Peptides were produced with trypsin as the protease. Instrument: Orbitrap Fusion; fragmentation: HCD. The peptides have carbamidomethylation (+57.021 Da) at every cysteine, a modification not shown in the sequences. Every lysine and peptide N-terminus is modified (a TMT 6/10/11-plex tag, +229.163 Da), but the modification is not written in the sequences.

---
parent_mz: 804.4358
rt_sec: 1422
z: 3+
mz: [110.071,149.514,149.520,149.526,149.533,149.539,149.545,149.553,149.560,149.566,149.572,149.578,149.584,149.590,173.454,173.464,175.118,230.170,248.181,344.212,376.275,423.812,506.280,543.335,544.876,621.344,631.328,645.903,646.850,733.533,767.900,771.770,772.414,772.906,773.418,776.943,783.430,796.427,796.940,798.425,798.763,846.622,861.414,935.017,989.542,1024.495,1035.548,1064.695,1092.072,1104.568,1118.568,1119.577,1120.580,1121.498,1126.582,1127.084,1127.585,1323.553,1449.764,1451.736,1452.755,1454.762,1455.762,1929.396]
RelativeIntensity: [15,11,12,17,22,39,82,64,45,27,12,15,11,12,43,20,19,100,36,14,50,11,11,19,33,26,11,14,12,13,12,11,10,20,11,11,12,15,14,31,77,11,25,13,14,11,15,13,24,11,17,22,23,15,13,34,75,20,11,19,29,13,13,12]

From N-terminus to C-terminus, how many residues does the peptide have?
Residues: 15.

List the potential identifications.
1. NAESTEMESDLELKK (0.99)

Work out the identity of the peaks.
* 376.28 = y1 +K
* 733.53 = y2 +K
* 846.62 = y3 +L
* 423.81 = y3++
* 544.88 = y5++ +LE
* 645.90 = y7++ +SD
* 344.21 = b1 +N
* 631.33 = b4 +AES
* 861.41 = b6 +TE
* 1121.50 = b8 +ME
* 1323.55 = b10 +SD
* 798.43 = p-H2O+++
* 798.76 = p-NH3+++
* 230.17 = tag ion

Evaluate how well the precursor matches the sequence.
The mass error is -0.6 ppm, as the calculated m/z is 804.4363.

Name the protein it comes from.
Cylicin-1 (CYLC1, P35663), residues 480 to 494.

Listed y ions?
y1, y2, y3, y5 and y7.